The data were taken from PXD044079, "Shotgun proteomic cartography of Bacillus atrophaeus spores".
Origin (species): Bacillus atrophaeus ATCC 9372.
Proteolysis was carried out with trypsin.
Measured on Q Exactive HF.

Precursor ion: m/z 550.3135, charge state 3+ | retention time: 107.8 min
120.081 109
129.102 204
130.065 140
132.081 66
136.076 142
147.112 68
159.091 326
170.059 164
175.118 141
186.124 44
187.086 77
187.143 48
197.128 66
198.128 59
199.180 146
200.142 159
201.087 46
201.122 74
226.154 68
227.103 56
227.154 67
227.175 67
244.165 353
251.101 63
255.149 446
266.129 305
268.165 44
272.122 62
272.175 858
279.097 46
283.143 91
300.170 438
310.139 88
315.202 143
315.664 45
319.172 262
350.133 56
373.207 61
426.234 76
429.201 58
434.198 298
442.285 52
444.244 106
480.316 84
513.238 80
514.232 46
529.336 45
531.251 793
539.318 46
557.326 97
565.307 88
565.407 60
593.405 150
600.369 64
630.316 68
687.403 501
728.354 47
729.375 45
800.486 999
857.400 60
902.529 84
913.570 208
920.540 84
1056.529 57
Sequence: LLGPIVPETVVPN(+0.98)GSR (98%)
Theoretical neutral mass: 1647.9196 Da; Explained intensity: 27%; Cleavages seen: 8 of 15; Order not shown by the fragments: G3-V6, P7-T9, G14-S15
Fragment ions: 175.118 (y1); 199.180 (a2); 227.175 (b2); 266.129 (y5^2); 268.165 (int(LGP)); 315.664 (y6^2); 319.172 (y3); 434.198 (y4); 513.238 (y5-18); 531.251 (y5); 565.407 (a6); 593.405 (b6); 630.316 (y6); 902.529 (b9-18); 920.540 (b9); 1056.529 (y10)